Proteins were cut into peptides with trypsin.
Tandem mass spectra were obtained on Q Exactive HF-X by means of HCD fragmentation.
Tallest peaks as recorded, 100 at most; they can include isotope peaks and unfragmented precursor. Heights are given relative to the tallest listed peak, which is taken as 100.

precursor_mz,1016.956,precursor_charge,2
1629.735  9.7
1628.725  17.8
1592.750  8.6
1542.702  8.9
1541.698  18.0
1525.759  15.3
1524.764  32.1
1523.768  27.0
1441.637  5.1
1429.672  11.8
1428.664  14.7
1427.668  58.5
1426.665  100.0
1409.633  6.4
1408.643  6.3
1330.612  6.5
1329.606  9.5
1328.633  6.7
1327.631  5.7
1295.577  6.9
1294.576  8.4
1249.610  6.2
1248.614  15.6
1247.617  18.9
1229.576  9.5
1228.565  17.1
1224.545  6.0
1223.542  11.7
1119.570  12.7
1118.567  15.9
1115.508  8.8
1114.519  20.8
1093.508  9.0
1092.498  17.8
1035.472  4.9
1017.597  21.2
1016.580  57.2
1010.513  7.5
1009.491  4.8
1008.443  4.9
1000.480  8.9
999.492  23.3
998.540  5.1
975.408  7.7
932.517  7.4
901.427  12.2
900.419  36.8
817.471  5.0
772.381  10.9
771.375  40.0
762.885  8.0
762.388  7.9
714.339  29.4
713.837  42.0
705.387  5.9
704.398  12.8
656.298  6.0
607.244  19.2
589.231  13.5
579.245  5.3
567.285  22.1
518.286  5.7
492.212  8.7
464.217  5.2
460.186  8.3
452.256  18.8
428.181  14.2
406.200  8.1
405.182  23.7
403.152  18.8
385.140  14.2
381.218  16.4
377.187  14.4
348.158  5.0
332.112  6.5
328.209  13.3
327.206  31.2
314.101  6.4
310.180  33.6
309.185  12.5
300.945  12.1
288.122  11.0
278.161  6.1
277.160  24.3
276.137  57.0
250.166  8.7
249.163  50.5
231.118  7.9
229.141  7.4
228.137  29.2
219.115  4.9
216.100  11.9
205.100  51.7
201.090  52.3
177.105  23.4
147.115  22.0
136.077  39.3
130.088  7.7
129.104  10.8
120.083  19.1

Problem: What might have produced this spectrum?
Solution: GFAESDPTNDVEGFDAAYK, probability 99%

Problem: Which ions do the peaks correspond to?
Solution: 147.115 (y1) | 310.180 (y2) | 381.218 (y3) | 452.256 (y4) | 567.285 (y5) | 771.375 (y7) | 900.419 (y8) | 999.492 (y9) | 1114.519 (y10) | 1228.565 (y11) | 1329.606 (y12) | 1426.665 (y13) | 713.837 (y13^2+) | 1541.698 (y14) | 1628.725 (y15) | 205.100 (b2) | 276.137 (b3) | 405.182 (b4) | 492.212 (b5) | 607.244 (b6) | 129.104 (y1-18) | 130.088 (y1-17) | 1409.633 (y13-17) | 589.231 (b6-18) | 177.105 (a2) | 377.187 (a4) | 464.217 (a5) | 579.245 (a6) | 1008.443 (parent-17^2+) | 201.090 (AE internal) | 216.100 (TN internal) | 219.115 (FA internal) | 288.122 (AES internal) | 314.101 (ESD-18 internal) | 332.112 (ESD internal) | 348.158 (FAE internal) | 403.152 (AESD internal) | 428.181 (DPTN internal) | 656.298 (PTNDVE internal) | 120.083 (F immonium) | 136.077 (Y immonium) | 714.339 (y13^2+ isotope) | 772.381 (y7 isotope) | 901.427 (y8 isotope) | 1229.576 (y11 isotope) | 1330.612 (y12 isotope) | 1427.668 (y13 isotope) | 1428.664 (y13 2nd isotope) | 1429.672 (y13 3rd isotope) | 1542.702 (y14 isotope) | 1629.735 (y15 isotope)

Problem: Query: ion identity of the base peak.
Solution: The annotation at m/z 1426.665 is y13, which stands for the last 13 residues (PTNDVEGFDAAYK), charge 1+.

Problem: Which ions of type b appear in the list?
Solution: b2, b3, b4, b5 and b6.

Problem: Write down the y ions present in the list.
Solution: y1, y2, y3, y4, y5, y7, y8, y9, y10, y11, y12, y13, y14 and y15.

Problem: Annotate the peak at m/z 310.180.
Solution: Ion: y2. m/z: 310.180. Corresponds to the last 2 residues (YK), charge 1+.